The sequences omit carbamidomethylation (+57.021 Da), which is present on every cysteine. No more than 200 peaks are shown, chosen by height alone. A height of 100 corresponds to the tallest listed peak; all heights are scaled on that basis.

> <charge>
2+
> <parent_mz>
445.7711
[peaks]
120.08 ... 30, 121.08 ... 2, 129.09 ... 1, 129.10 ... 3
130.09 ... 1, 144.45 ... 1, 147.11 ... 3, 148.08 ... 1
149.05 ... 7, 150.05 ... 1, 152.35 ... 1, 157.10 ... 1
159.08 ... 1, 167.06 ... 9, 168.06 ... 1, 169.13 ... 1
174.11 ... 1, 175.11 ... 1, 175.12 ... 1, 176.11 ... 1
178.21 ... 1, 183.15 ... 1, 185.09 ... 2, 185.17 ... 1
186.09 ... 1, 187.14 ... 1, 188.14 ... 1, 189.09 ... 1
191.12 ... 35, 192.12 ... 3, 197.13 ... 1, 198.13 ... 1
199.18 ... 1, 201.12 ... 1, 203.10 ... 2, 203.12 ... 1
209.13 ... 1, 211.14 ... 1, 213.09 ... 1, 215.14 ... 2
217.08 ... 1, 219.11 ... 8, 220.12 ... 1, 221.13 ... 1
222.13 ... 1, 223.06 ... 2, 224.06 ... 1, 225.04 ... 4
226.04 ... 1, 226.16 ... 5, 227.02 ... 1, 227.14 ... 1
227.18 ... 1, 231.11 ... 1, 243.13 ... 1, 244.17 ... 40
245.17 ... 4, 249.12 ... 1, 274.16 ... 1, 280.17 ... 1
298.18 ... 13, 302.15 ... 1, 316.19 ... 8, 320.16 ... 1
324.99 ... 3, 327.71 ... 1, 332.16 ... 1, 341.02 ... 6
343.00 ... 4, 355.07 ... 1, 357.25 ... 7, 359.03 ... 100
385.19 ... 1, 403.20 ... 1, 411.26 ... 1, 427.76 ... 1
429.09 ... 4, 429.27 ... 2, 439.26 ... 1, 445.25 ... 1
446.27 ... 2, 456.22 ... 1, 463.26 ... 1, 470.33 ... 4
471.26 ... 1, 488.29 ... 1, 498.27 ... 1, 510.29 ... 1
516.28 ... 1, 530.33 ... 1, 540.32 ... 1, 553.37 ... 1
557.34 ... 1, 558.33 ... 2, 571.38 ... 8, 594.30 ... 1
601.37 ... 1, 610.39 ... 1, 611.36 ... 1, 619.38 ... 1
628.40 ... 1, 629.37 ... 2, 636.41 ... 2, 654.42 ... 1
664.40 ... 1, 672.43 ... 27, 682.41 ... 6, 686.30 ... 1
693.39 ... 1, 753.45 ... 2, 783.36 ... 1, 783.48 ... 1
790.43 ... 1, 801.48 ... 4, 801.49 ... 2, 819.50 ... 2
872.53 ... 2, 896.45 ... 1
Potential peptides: {"AFTTLLPK": 0.99}
Mods: none
Calculated monoisotopic mass: 889.5273 Da
Share of listed intensity explained: 56%
Cleavages seen: 7 of 7
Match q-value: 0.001
Protein's organism: Trichoplusia ni
Order taken from the database: none
Peak identities: y2 = 244.17 | a2 = 191.12 | immonium F = 120.08 | y6 = 672.43 | TTL-H2O internal = 298.18 | y5 = 571.38 | b2 = 219.11 | TTL internal = 316.19 | y3 = 357.25 | y2-H2O = 226.16 | y4 = 470.33 | y2 isotope = 245.17 | y1 = 147.11 | a2 isotope = 192.12 | y1-H2O = 129.10 | y7-H2O = 801.49 | b6-H2O = 629.37 | TTLL internal = 429.27 | TT-H2O internal = 185.09 | y7 = 819.50 | immonium F isotope = 121.08 | TL internal = 215.14 | TT internal = 203.10 | b5-H2O = 516.28 | FT-CO internal = 221.13 | y1-NH3 = 130.09 | b3 = 320.16 | FT internal = 249.12 | y6-H2O = 654.42 | b4-H2O = 403.20 | b2 isotope = 220.12 | TL-H2O internal = 197.13 | TT-CO internal = 175.11 | b3-H2O = 302.15 | FTTL internal = 463.26 | TL-CO internal = 187.14 | y6-H2O++ = 327.71 | LL-CO internal = 199.18 | FT-H2O internal = 231.11 | LP internal = 211.14 | y2-NH3 = 227.14 | TT-H2O internal isotope = 186.09 | y5-H2O = 553.37 | LP-CO internal = 183.15 | LL internal = 227.18 | TL-H2O internal isotope = 198.13 | FT-CO internal isotope = 222.13

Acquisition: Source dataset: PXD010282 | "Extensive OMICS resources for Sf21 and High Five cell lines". Species in the dataset: Spodoptera frugiperda and Trichoplusia ni. The sample: strain: High Five; material: cells; extract: tryptic peptides, high pH reversed-phase prefractionated; method: MaxQuant Andromeda peak list, HCD FTMS. Proteins were cut into peptides with trypsin. The software merged each recognised isotope cluster into one peak at charge 1.